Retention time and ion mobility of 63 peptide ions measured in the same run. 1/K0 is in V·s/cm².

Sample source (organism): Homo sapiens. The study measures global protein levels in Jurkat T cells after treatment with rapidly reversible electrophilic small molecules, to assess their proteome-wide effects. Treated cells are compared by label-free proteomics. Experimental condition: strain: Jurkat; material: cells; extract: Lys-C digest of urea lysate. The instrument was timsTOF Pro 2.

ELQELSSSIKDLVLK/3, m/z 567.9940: 40.3 min, 1/K0 0.841
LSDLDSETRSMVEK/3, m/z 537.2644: 26.0 min, 1/K0 0.824
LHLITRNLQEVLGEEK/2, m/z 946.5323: 33.5 min, 1/K0 1.156
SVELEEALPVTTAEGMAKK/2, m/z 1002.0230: 34.5 min, 1/K0 1.173
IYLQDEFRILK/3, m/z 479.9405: 37.5 min, 1/K0 0.749
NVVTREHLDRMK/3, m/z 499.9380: 17.1 min, 1/K0 0.744
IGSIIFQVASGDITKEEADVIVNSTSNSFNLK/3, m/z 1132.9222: 49.0 min, 1/K0 1.263
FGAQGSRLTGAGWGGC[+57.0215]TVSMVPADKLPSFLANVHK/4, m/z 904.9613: 39.9 min, 1/K0 1.086
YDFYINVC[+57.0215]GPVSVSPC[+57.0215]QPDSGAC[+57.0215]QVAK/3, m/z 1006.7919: 40.4 min, 1/K0 0.992
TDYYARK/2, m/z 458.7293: 14.2 min, 1/K0 0.763
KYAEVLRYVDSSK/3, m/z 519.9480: 26.3 min, 1/K0 0.822
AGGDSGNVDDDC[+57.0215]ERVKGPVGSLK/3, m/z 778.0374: 22.4 min, 1/K0 0.926
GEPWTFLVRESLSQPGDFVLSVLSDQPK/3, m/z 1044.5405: 56.6 min, 1/K0 1.080
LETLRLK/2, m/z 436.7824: 23.8 min, 1/K0 0.802
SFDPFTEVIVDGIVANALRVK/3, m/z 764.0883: 55.9 min, 1/K0 0.997
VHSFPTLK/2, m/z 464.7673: 23.5 min, 1/K0 0.829
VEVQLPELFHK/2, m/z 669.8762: 37.3 min, 1/K0 0.954
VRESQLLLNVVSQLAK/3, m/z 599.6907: 44.7 min, 1/K0 0.857
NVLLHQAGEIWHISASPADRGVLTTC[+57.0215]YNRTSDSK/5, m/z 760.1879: 34.4 min, 1/K0 0.964
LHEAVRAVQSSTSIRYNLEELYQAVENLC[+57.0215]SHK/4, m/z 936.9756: 44.4 min, 1/K0 1.090
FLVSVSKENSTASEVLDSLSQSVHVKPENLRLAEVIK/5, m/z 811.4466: 43.6 min, 1/K0 1.059
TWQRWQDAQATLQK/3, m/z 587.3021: 28.2 min, 1/K0 0.825
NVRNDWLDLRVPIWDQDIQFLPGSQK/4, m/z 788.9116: 47.5 min, 1/K0 0.976
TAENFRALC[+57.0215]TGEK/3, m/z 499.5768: 23.0 min, 1/K0 0.755
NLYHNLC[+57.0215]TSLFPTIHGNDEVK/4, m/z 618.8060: 36.1 min, 1/K0 0.900
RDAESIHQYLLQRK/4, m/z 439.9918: 22.8 min, 1/K0 0.727
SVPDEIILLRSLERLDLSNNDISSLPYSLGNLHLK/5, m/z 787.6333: 50.6 min, 1/K0 1.001
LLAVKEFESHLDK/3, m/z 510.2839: 30.7 min, 1/K0 0.784
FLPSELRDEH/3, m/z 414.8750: 25.9 min, 1/K0 0.724
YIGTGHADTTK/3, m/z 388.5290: 14.0 min, 1/K0 0.715
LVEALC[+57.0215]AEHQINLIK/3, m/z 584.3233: 33.5 min, 1/K0 0.850
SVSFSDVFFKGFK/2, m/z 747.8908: 42.0 min, 1/K0 1.024
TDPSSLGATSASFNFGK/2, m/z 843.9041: 33.6 min, 1/K0 1.025
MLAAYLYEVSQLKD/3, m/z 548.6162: 43.4 min, 1/K0 0.825
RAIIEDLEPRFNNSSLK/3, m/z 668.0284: 32.5 min, 1/K0 0.892
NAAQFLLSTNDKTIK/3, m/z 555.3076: 31.3 min, 1/K0 0.846
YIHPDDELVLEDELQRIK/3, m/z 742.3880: 37.5 min, 1/K0 0.991
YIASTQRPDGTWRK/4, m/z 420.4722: 19.7 min, 1/K0 0.755
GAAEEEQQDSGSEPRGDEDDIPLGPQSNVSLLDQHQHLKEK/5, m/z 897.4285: 29.1 min, 1/K0 1.030
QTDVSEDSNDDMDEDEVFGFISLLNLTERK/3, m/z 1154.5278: 53.5 min, 1/K0 1.220
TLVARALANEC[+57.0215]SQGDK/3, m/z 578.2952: 24.2 min, 1/K0 0.840
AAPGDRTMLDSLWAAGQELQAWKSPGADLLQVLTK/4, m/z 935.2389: 55.4 min, 1/K0 0.940
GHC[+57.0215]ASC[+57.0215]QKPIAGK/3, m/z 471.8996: 11.1 min, 1/K0 0.758
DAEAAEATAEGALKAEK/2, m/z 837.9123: 27.7 min, 1/K0 1.104
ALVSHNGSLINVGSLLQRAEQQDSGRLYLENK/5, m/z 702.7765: 39.5 min, 1/K0 0.948
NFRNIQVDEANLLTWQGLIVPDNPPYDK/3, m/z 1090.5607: 46.6 min, 1/K0 1.038
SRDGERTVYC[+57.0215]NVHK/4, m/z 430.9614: 14.4 min, 1/K0 0.732
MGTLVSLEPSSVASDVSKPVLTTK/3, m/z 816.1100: 37.8 min, 1/K0 1.026
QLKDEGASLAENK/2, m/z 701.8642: 19.3 min, 1/K0 0.942
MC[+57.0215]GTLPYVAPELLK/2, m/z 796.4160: 41.0 min, 1/K0 1.052
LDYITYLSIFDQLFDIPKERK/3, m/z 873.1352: 55.2 min, 1/K0 0.989
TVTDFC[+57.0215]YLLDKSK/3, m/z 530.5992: 34.9 min, 1/K0 0.825
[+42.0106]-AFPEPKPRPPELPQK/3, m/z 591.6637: 29.6 min, 1/K0 0.874
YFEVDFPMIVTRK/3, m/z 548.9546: 41.6 min, 1/K0 0.815
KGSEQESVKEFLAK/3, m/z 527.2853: 24.7 min, 1/K0 0.816
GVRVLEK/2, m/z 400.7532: 16.6 min, 1/K0 0.735
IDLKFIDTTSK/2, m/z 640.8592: 32.7 min, 1/K0 0.946
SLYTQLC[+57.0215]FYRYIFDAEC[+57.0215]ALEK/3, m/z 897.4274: 50.9 min, 1/K0 1.043
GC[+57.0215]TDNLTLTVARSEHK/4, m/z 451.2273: 23.6 min, 1/K0 0.725
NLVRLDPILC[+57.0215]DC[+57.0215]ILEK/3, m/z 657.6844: 40.2 min, 1/K0 0.846
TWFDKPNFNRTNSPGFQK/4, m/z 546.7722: 29.7 min, 1/K0 0.847
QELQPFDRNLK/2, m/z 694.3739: 25.9 min, 1/K0 0.952
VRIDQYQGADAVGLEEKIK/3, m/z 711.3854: 29.7 min, 1/K0 0.981